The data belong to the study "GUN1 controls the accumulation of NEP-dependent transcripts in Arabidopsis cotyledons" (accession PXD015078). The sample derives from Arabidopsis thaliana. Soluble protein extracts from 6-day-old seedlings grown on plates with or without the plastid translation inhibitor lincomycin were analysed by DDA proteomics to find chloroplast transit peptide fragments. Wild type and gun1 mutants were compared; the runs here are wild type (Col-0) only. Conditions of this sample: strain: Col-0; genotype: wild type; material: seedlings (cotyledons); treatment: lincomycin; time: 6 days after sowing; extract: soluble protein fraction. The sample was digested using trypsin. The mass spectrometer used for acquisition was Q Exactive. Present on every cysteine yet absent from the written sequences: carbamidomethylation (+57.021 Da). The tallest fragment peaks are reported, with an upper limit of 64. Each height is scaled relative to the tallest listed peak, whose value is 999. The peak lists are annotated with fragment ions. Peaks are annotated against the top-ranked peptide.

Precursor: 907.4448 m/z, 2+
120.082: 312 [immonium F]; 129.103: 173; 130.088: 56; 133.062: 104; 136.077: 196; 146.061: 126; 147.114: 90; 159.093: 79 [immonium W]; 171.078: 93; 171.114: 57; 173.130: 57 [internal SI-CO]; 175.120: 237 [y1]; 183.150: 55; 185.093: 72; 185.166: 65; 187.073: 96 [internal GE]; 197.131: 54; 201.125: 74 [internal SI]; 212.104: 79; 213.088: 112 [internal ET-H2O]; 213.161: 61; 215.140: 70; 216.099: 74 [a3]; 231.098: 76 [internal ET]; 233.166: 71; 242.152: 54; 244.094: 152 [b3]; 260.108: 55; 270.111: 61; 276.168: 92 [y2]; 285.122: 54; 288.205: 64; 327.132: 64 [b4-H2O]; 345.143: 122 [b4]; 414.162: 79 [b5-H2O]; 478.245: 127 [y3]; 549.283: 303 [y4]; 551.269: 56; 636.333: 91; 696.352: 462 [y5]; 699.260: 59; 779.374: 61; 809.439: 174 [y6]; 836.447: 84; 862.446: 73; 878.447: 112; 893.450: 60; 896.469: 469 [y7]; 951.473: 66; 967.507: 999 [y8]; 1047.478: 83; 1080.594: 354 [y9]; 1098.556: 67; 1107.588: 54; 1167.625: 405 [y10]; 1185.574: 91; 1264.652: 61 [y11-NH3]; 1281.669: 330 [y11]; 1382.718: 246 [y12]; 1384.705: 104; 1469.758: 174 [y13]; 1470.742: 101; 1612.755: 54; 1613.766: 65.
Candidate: GGETSTNSIASIFAW(ox)TR
Match confidence: 0.90
Other candidates: nothing close
Modified residues: oxidation on W15
Calculated monoisotopic mass: 1812.8642 Da
Precursor error: +6.0 ppm
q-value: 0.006